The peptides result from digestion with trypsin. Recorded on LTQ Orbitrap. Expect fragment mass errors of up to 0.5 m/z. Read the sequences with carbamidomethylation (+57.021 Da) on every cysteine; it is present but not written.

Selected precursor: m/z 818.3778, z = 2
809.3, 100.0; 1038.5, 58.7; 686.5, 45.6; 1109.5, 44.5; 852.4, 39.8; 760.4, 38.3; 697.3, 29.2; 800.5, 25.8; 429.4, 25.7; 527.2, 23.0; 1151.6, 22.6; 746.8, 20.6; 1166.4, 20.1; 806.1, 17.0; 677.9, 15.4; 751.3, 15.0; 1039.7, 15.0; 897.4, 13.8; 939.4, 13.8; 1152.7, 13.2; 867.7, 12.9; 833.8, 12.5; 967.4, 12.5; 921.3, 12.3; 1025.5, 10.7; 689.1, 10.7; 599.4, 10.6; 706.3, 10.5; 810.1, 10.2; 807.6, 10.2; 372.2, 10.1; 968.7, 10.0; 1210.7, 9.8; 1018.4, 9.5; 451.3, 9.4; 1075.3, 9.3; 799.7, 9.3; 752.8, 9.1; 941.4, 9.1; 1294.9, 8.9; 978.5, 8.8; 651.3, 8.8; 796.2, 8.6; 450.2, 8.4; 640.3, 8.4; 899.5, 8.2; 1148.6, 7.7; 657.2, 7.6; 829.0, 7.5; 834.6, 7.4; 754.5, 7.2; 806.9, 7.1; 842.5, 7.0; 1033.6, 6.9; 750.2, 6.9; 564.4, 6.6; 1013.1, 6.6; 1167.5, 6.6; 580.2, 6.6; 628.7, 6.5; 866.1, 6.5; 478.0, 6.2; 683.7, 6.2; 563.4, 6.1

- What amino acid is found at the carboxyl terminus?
  That is arginine (R).

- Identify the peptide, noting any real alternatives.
  [Gln->pyro-Glu]-QLGGSGQQLSGLGGAS[Phospho]R - 99%

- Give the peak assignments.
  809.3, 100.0 [prec-H2O++]; 1038.5, 58.7 [?]; 686.5, 45.6 [y(8)-H3PO4+]; 1109.5, 44.5 [b(12)+]; 852.4, 39.8 [b(9)+]; 760.4, 38.3 [?]; 697.3, 29.2 [y(7)+]; 800.5, 25.8 [?]; 429.4, 25.7 [?]; 527.2, 23.0 [y(5)+]; 1151.6, 22.6 [?]; 746.8, 20.6 [?]; 1166.4, 20.1 [b(13)+]; 806.1, 17.0 [?]; 677.9, 15.4 [y(14)++]; 751.3, 15.0 [?]; 1039.7, 15.0 [?]; 897.4, 13.8 [y(9)+]; 939.4, 13.8 [b(10)+]; 1152.7, 13.2 [?]; 867.7, 12.9 [?]; 833.8, 12.5 [?]; 967.4, 12.5 [?]; 921.3, 12.3 [b(10)-H2O+]; 1025.5, 10.7 [y(10)+]; 689.1, 10.7 [?]; 599.4, 10.6 [?]; 706.3, 10.5 [y(15)++]; 810.1, 10.2 [?]; 807.6, 10.2 [?]; 372.2, 10.1 [y(4)-H3PO4+]; 968.7, 10.0 [?]; 1210.7, 9.8 [?]; 1018.4, 9.5 [?]; 451.3, 9.4 [?]; 1075.3, 9.3 [?]; 799.7, 9.3 [?]; 752.8, 9.1 [?]; 941.4, 9.1 [?]; 1294.9, 8.9 [?]; 978.5, 8.8 [b(11)-H2O+]; 651.3, 8.8 [?]; 796.2, 8.6 [?]; 450.2, 8.4 [?]; 640.3, 8.4 [y(6)+]; 899.5, 8.2 [?]; 1148.6, 7.7 [b(13)-H2O+]; 657.2, 7.6 [y(15)-H3PO4++]; 829.0, 7.5 [?]; 834.6, 7.4 [?]; 754.5, 7.2 [?]; 806.9, 7.1 [?]; 842.5, 7.0 [?]; 1033.6, 6.9 [?]; 750.2, 6.9 [?]; 564.4, 6.6 [?]; 1013.1, 6.6 [?]; 1167.5, 6.6 [b(13)+ isotope]; 580.2, 6.6 [?]; 628.7, 6.5 [?]; 866.1, 6.5 [?]; 478.0, 6.2 [?]; 683.7, 6.2 [?]; 563.4, 6.1 [?]

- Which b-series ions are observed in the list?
  b9, b10, b12 and b13.

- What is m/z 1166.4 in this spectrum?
  Peak at m/z 1166.4, assigned b(13)+: the first 13 residues (QLGGSGQQLSGLG), charge 1+.

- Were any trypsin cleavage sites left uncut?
  It has none.